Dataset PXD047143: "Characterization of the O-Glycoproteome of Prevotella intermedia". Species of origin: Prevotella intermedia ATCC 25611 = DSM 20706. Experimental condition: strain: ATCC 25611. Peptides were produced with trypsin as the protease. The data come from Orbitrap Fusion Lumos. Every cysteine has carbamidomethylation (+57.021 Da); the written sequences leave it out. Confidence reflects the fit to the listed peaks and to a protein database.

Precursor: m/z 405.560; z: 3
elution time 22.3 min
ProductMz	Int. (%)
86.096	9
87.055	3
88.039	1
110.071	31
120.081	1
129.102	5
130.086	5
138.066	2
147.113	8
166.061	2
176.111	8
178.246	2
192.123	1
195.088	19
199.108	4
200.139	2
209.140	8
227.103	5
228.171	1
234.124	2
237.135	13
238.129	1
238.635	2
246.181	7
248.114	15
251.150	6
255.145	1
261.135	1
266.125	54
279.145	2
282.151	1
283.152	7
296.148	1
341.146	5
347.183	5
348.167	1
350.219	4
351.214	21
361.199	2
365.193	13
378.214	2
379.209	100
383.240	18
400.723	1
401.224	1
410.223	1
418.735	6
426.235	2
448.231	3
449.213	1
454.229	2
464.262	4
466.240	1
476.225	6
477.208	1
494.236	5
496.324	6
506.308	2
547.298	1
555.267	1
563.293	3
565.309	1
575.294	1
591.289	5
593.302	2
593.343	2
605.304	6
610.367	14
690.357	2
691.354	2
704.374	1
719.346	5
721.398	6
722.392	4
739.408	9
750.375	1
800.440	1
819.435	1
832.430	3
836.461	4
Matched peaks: 147.113: y(1) +K; 246.181: y(2) +V; 383.240: y(3) +H; 192.123: y(3)²⁺; 496.324: y(4) +I; 610.367: y(5) +N; 739.408: y(6) +E; 836.461: y(7) +P; 418.735: y(7)²⁺; 195.088: b(2) +HG; 266.125: b(3) +A; 379.209: b(4) +I; 238.635: b(5)²⁺ +P; 605.304: b(6) +E; 719.346: b(7) +N; 832.430: b(8) +I; 129.102: y(1)-H2O; 130.086: y(1)-NH3; 228.171: y(2)-H2O; 593.343: y(5)-NH3; 721.398: y(6)-H2O; 819.435: y(7)-NH3; 410.223: y(7)-NH3²⁺; 248.114: b(3)-H2O; 361.199: b(4)-H2O; 238.129: a(3); 351.214: a(4); 691.354: a(7); 199.108: int PE-CO; 209.140: int HV-CO; 227.103: int PE; 237.135: int HV; 251.150: int IH; 341.146: int PEN; 350.219: int IHV; 365.193: int NIH; 454.229: int IPEN; 464.262: int NIHV; 494.236: int ENIH; 591.289: int PENIH; 690.357: int PENIHV; 86.096: immonium L/I; 87.055: immonium N; 110.071: immonium H
Call: HGAIPENIHVK
Confidence: 0.99
Modified residues: none
Formula: C54H87N17O15
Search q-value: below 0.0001
Protein match: 6,7-dimethyl-8-ribityllumazine synthase (ribH, A0A0T7AQ11)
Organism: Prevotella intermedia
Observed mass: 1213.658 Da